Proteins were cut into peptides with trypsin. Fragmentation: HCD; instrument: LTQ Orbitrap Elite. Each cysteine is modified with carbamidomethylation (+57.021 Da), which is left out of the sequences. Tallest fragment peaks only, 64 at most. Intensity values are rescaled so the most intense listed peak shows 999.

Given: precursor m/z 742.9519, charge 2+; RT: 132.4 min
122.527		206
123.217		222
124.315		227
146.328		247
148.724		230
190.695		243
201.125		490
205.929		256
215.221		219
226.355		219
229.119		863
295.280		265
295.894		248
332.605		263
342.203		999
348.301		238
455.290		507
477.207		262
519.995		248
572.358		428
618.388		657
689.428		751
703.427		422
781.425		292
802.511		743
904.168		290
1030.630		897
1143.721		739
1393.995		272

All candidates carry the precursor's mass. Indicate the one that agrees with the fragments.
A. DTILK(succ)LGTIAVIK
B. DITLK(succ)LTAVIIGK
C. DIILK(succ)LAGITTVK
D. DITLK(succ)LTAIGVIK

Answer: C, DIILK(succ)LAGITTVK. Matched b and y ions per candidate: 0 for A, 1 for B, 8 for C and 1 for D.

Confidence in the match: high
Peaks accounted for: b3 342.203, y9 1030.630, b2 229.119, y7 689.428, y8 802.511, y10 1143.721, y6 618.388, b4 455.290, a2 201.125, y10++ 572.358